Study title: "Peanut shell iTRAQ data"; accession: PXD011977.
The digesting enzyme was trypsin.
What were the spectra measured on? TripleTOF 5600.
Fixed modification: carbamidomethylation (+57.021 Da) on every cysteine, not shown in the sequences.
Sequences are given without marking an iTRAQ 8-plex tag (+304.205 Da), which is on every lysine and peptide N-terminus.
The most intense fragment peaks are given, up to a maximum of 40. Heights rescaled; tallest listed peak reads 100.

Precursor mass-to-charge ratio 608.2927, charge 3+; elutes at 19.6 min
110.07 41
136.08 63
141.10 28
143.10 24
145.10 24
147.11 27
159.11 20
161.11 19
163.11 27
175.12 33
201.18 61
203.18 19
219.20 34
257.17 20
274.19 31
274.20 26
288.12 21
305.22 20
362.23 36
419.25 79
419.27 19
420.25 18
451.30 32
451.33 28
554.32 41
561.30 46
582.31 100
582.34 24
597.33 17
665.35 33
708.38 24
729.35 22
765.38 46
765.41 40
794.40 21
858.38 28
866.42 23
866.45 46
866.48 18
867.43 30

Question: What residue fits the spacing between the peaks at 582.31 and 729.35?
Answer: A difference of 147.04 is observed; it matches methionine (M) with oxidation, residue mass 147.04.

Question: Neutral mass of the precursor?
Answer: Applying (m/z − 1.00728) × 3 yields 1821.856 Da.

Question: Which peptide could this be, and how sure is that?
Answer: GGYM[+15.9949]EVTGFSAEVR [0.99]

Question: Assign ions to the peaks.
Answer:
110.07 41 ?
136.08 63 Y immonium
141.10 28 ?
143.10 24 ?
145.10 24 ?
147.11 27 ?
159.11 20 ?
161.11 19 ?
163.11 27 ?
175.12 33 y1
201.18 61 ?
203.18 19 ?
219.20 34 ?
257.17 20 y2-NH3
274.19 31 y2
274.20 26 ?
288.12 21 ?
305.22 20 ?
362.23 36 b1
419.25 79 b2
419.27 19 ?
420.25 18 ?
451.30 32 ?
451.33 28 ?
554.32 41 a3
561.30 46 y5
582.31 100 b3
582.34 24 ?
597.33 17 ?
665.35 33 b4-CH4SO
708.38 24 y6
729.35 22 b4
765.38 46 y7
765.41 40 ?
794.40 21 ?
858.38 28 ?
866.42 23 ?
866.45 46 y8
866.48 18 ?
867.43 30 ?

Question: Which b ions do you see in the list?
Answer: b1, b2, b3 and b4.

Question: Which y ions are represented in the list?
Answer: y1, y2, y5, y6, y7 and y8.